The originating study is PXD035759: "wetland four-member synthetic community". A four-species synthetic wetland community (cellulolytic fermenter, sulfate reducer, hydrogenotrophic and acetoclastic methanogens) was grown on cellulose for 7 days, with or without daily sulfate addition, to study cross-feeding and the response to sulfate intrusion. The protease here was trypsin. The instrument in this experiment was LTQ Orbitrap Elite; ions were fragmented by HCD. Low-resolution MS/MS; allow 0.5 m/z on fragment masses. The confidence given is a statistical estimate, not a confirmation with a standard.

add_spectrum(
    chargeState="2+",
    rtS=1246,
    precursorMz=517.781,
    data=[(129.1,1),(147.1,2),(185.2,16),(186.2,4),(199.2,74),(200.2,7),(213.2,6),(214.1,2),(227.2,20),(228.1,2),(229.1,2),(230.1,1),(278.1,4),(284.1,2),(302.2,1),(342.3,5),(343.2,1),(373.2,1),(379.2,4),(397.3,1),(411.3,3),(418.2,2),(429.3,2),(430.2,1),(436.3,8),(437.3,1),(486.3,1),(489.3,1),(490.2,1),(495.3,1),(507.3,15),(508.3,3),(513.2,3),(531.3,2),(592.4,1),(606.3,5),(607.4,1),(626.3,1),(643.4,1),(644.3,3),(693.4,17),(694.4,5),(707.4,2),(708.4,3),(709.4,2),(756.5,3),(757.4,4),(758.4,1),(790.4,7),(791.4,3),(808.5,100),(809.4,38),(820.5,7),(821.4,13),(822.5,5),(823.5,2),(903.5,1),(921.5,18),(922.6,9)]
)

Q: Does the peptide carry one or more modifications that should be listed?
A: No reportable modification.

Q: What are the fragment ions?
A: 147.1 [y1], 278.1 [y2], 379.2 [y3], 436.3 [y4], 507.3 [y5], 606.3 [y6], 693.4 [y7], 808.5 [y8], 921.5 [y9], 227.2 [b2], 342.3 [b3], 757.4 [b8], 790.4 [y8-H2O], 411.3 [b4-H2O], 199.2 [a2], 437.3 [y4 13C], 508.3 [y5 13C], 607.4 [y6 13C], 694.4 [y7 13C], 758.4 [b8 13C], 809.4 [y8 13C], 922.6 [y9 13C]

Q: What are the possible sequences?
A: IIDSVAGTMK
Certainty: confident, 99%

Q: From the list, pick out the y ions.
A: y1, y2, y3, y4, y5, y6, y7, y8 and y9.

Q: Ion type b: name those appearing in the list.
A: b2, b3 and b8.

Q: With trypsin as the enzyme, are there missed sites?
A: No missed cleavages.

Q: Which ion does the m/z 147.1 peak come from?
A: m/z 147.1: y1, the last residue (K), charge 1+.